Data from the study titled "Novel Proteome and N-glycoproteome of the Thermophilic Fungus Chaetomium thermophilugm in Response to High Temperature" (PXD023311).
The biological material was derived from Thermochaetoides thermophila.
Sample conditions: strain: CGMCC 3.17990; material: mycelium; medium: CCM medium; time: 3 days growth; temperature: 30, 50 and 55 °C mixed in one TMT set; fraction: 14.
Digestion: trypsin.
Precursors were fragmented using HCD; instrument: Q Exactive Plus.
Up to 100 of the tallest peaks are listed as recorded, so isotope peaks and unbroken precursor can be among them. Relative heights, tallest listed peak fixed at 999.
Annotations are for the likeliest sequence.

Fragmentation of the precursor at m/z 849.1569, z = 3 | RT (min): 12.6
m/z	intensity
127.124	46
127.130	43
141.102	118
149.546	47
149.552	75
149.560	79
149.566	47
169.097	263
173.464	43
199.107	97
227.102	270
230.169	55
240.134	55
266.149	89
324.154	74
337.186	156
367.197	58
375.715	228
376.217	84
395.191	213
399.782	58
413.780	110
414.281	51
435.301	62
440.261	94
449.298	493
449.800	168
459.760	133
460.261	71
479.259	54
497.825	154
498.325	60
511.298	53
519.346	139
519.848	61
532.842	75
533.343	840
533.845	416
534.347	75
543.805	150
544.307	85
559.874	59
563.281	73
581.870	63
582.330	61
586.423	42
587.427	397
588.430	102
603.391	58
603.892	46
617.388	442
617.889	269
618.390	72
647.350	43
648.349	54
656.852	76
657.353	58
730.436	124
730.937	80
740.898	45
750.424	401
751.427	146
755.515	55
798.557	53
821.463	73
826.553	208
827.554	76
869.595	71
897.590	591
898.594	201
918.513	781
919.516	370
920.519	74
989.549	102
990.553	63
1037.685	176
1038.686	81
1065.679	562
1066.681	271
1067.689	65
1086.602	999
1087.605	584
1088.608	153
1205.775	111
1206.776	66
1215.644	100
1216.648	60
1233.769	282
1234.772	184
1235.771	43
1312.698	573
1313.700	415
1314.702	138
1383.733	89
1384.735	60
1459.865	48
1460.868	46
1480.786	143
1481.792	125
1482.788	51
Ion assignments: 440.261 y4, 511.298 y5, 582.330 y6, 750.424 y8, 375.715 y8²⁺, 821.463 y9, 918.513 y10, 459.760 y10²⁺, 989.549 y11, 1086.602 y12, 543.805 y12²⁺, 1215.644 y13, 1312.698 y14, 656.852 y14²⁺, 1383.733 y15, 1480.786 y16, 740.898 y16²⁺, 587.427 b1, 755.515 b3, 826.553 b4, 413.780 b4²⁺, 897.590 b5, 449.298 b5²⁺, 497.825 b6²⁺, 1065.679 b7, 533.343 b7²⁺, 581.870 b8²⁺, 1233.769 b9, 617.388 b9²⁺, 1459.865 b11, 730.436 b11²⁺, 798.557 a4, 869.595 a5, 1037.685 a7, 1205.775 a9, 141.102 internal-PA-CO, 169.097 internal-PA, 199.107 internal-PE-CO, 227.102 internal-PE, 240.134 internal-PAA, 266.149 internal-PAP, 324.154 internal-PEP, 337.186 internal-APAP, 395.191 internal-PAPE, 479.259 internal-PAAAPA, 563.281 internal-PAPAPE, 230.169 tag ion, 127.124 reporter, 127.130 reporter, 376.217 y8²⁺ M+1, 414.281 b4²⁺ M+1, 449.800 b5²⁺ M+1, 460.261 y10²⁺ M+1, 498.325 b6²⁺ M+1, 533.845 b7²⁺ M+1, 534.347 b7²⁺ M+2, 544.307 y12²⁺ M+1, 588.430 b1 M+1, 617.889 b9²⁺ M+1, 618.390 b9²⁺ M+2, 657.353 y14²⁺ M+1, 730.937 b11²⁺ M+1, 751.427 y8 M+1, 827.554 b4 M+1, 898.594 b5 M+1, 919.516 y10 M+1, 920.519 y10 M+2, 990.553 y11 M+1, 1038.686 a7 M+1, 1066.681 b7 M+1, 1067.689 b7 M+2, 1087.605 y12 M+1, 1088.608 y12 M+2, 1206.776 a9 M+1, 1216.648 y13 M+1, 1234.772 b9 M+1, 1235.771 b9 M+2, 1313.700 y14 M+1, 1314.702 y14 M+2, 1384.735 y15 M+1, 1460.868 b11 M+1, 1481.792 y16 M+1, 1482.788 y16 M+2
Likeliest peptide: (tmt)-K(tmt)PAAAPAPAPEPAPAPAAAPAPR (99%)
PTMs: a TMT 6/10/11-plex tag on the N-terminus and a TMT 6/10/11-plex tag on K1; Formula: C111[13C]8H191N29[15N]2O30; Precursor mass error: -3.7 ppm; Matched intensity: 94%; Bond coverage: 17 of 22; Protein match: TOG domain-containing protein (CTHT_0020330, G0S3A7); Location: 537-559; Stretches of unproven order: P2-A3, P16-A17, P20-R23